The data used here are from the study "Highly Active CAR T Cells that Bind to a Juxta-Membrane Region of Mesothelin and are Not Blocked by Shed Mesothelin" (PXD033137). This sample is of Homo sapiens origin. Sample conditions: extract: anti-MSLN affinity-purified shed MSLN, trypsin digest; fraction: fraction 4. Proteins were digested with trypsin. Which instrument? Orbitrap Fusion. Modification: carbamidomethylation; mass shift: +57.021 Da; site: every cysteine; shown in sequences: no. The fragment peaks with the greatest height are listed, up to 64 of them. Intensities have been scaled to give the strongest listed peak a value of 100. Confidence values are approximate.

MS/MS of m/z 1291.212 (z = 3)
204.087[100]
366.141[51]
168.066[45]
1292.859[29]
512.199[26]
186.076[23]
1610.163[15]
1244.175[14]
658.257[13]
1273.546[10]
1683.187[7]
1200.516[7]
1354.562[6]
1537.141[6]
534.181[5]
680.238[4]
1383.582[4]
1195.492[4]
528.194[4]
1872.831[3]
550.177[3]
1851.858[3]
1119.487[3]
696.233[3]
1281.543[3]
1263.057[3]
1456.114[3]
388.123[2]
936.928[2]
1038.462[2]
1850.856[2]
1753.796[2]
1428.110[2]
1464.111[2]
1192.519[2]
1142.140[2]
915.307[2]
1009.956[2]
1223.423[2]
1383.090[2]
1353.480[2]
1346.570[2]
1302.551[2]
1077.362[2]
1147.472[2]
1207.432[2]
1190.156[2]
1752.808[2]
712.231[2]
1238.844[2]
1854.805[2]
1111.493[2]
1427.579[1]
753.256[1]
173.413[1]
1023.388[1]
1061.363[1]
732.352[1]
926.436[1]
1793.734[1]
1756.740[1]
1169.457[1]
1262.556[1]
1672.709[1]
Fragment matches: no ion series assigned
Proposed sequence: no reliable match
Neutral mass: 3870.614 Da